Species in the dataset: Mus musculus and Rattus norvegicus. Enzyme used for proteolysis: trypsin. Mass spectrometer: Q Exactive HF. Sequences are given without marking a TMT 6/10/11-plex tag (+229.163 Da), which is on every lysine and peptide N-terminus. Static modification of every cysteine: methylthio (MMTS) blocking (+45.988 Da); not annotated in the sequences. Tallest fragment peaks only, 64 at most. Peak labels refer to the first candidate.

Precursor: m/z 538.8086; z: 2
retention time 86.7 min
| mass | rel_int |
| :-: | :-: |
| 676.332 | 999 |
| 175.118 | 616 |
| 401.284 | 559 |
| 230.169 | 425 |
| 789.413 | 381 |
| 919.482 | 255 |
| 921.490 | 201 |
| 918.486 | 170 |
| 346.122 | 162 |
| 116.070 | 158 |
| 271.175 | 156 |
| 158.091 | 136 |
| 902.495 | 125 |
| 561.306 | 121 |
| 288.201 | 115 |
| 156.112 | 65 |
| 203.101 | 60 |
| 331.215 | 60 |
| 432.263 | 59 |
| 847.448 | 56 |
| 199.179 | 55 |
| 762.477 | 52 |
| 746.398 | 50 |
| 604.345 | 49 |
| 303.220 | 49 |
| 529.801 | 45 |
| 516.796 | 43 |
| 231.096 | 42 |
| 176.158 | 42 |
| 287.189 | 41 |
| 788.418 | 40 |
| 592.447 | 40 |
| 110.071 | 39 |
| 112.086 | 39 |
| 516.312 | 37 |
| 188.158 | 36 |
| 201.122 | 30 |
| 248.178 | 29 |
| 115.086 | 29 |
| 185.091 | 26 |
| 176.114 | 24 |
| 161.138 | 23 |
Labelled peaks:
175.118	y1
288.201	y2
401.284	y3
516.312	y4
746.398	y6
331.215	b1
432.263	b2
561.306	b3
676.332	b4
789.413	b5
902.495	b6
158.091	y1-NH3
271.175	y2-NH3
303.220	a1
529.801	p-H2O++
203.101	internal TE-CO
231.096	internal TE
346.122	internal TED
112.086	immonium R-NH3
230.169	tag ion
Candidate: TTEDIIR - 99%
Calculated mass: 1075.6076 Da | Cleavages seen: 6 of 6 | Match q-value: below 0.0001